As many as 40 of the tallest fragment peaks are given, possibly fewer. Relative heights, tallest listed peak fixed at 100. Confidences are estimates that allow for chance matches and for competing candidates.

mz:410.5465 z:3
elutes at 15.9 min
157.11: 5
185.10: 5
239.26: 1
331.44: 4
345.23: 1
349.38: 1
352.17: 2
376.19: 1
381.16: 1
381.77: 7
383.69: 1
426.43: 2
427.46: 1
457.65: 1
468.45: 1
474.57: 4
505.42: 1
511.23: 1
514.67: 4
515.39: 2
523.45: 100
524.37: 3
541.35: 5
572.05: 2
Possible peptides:
* SDR[Label:13C(6)15N(4)]GGGAPR[Label:13C(6)15N(4)]GGGR[Label:13C(6)15N(4)], probability 45%
* none of these, probability 55%
Ion assignments:
ion	m/z
y12+++	381.77
b12++	523.45
y12++	572.05

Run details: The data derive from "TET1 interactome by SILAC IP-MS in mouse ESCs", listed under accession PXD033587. The analysed material came from Mus musculus. Conditions of this sample: material: embryonic stem cells; silac mix: empty vector IP (light) vs Tet1 FLAG IP (heavy). The digest was prepared with trypsin. Setup: LTQ Orbitrap Velos, CID. Expect fragment mass errors of up to 0.5 m/z.